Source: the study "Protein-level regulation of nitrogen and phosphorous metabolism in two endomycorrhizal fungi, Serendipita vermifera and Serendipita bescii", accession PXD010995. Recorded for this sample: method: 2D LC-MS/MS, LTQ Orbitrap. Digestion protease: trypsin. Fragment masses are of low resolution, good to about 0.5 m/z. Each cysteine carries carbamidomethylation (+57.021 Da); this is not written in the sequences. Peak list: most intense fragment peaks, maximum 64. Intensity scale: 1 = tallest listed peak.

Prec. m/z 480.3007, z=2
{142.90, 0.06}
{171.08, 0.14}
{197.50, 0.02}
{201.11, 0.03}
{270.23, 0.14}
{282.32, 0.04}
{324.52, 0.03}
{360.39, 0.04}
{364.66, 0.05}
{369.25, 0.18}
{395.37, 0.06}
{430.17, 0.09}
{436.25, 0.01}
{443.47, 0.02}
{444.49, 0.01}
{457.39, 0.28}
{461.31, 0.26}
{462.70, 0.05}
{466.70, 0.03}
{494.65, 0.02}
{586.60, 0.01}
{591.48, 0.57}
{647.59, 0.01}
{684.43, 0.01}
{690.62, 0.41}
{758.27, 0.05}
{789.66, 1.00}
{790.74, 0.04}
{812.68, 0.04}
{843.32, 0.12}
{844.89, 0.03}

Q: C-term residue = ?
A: It is lysine (K).

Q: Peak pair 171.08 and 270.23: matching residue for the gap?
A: Observed 99.15, residue mass 99.07, matched to valine (V).

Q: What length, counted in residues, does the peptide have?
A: Its length is 9 residues.

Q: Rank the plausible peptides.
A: GIVVPTFVK (0.99)

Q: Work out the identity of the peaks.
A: 171.08 (b2+); 270.23 (b3+); 369.25 (b4+); 395.37 (y7++); 591.48 (y5+); 690.62 (y6+); 789.66 (y7+); 790.74 (y7+ iso1)

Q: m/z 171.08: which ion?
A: What appears at m/z 171.08 is b2+, namely the first 2 residues (GI), charge 1+.

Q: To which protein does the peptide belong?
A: Malate dehydrogenase (M408DRAFT_333473, A0A0C2W4H8), residues 270 to 278.